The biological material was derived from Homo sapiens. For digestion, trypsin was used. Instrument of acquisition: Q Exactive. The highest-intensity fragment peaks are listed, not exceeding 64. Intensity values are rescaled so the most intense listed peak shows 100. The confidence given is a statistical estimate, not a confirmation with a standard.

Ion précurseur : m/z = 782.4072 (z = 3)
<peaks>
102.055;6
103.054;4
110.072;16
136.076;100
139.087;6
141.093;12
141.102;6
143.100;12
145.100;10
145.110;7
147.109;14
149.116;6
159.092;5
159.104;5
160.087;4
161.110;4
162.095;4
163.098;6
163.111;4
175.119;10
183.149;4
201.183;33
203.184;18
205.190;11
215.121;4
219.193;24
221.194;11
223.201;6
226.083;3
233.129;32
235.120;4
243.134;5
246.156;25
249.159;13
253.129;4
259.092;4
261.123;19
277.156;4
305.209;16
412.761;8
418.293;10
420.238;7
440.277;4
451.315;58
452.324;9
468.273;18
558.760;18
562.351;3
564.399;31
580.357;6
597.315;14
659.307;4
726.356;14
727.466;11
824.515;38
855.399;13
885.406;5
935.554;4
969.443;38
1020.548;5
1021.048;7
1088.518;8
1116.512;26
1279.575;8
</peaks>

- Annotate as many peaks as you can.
  451.32 → y1
564.40 → y2
727.47 → y3
824.52 → y4
412.76 → y4^2+
468.27 → b1
597.32 → b2
726.36 → b3
855.40 → b4
969.44 → b5
1116.51 → b6
1279.58 → b7
935.55 → y5-H2O
440.28 → a1
1088.52 → a6
233.13 → internal-PY-CO
243.13 → internal-LE
249.16 → internal-YL-CO
259.09 → internal-EE
261.12 → internal-PY
277.16 → internal-YL
102.06 → Imm-E
136.08 → Imm-Y
305.21 → cleaved tag

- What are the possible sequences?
  [+304.2054]-YEEENFYLEPYLK[+304.2054], probability 99%

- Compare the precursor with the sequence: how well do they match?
  The error is -3.9 ppm, given a calculated m/z of 782.4102.